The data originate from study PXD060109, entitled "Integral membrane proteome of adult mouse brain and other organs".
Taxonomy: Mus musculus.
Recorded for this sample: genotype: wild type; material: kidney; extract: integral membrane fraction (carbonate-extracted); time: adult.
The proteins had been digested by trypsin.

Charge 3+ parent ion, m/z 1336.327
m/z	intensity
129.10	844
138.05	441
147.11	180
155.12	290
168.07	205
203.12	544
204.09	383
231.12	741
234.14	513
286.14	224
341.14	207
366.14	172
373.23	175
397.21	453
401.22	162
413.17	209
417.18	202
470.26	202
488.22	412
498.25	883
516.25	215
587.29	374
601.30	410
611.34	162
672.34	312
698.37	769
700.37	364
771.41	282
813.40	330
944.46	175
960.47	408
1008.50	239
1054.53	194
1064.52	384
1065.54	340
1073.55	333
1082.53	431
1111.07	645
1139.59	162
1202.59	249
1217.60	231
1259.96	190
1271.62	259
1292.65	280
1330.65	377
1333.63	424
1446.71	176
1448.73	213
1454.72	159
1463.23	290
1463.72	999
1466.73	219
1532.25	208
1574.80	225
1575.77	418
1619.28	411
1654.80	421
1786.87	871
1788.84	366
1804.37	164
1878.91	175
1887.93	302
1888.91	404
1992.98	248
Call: VMAVDALASSHPLSSPADEIKTPDQIMELFDSITYSK
Probability correct: 0.99
Other possibilities: nothing close
Mods: none; Calculated mass: 4005.9591 Da; Bonds covered: 26 of 36; Protein match: Aminopeptidase N (Anpep, P97449); Observed mass: 4005.959 Da; Residues whose order the peaks leave open: V1-M2, A3-V4, S9-H11, P12-L13, P16-E19, P23-D24
Peak labels:
- y4, 498.25
- y15, 1786.87
- y1-H2O, 129.10
- y6, 698.37
- b2, 231.12
- b22²⁺, 1111.07
- a2, 203.12
- y2, 234.14
- y3, 397.21
- b11, 1082.53
- y11, 1333.63
- int. DQIM, 488.22
- y8, 960.47
- y35²⁺, 1888.91
- b11-H2O, 1064.52
- p-NH3³⁺, 1330.65
- b6, 587.29
- b7, 700.37
- y9, 1073.55
- y7, 813.40
- y16, 1887.93
- y26²⁺, 1463.23
- b8, 771.41
- b13, 1292.65
- y10, 1202.59
- y17²⁺, 1008.50
- y13, 1574.80
- int. AVD, 286.14
- b15, 1466.73
- b5, 516.25
- b15-H2O, 1448.73
- int. PADE, 413.17
- int. PDQ, 341.14
- int. MAVD, 417.18
- a11, 1054.53
- y1, 147.11
- y12, 1446.71
- y16²⁺, 944.46
- b19, 1878.91
- b4, 401.22
- y5, 611.34
- y26-NH3²⁺, 1454.72